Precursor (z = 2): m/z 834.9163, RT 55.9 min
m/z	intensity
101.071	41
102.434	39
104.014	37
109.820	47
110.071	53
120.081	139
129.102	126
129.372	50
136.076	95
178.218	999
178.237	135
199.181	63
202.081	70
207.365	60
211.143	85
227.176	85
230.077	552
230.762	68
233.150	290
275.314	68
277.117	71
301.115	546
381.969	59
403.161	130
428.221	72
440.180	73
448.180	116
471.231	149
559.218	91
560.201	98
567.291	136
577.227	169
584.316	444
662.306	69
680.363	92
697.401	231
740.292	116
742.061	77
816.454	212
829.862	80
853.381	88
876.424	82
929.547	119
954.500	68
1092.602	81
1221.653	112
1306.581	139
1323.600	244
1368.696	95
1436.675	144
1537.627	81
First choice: DNAFEYIKNNGGLIT, very strong
Formula: C74H113N19O25 | Calculated mass: 1667.8155 Da | Error: +1.5 ppm | Bonds covered: 8 of 14 | Precursor neutral mass: 1667.818 Da
Interpreted peaks:
230.077 b(2)
301.115 b(3)
233.150 y(2)
1323.600 b(12)
816.454 y(8)
577.227 b(5)
1436.675 b(13)
120.081 imm(F)
1306.581 b(12)-NH3
929.547 y(9)
448.180 b(4)
740.292 b(6)
1221.653 y(11)
560.201 b(5)-NH3
1368.696 y(12)
136.076 imm(Y)
559.218 b(5)-H2O
853.381 b(7)
227.176 internal LI
1092.602 y(10)
440.180 internal FEY
277.117 internal FE
202.081 a(2)
662.306 b(12)++
199.181 internal LI-CO

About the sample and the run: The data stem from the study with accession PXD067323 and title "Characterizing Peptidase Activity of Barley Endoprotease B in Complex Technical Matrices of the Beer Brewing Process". The study covers Hordeum vulgare subsp. vulgare and Komagataella phaffii. No enzymatic digestion preceded the measurement of these peptides. These are HCD spectra acquired on Orbitrap Fusion Lumos.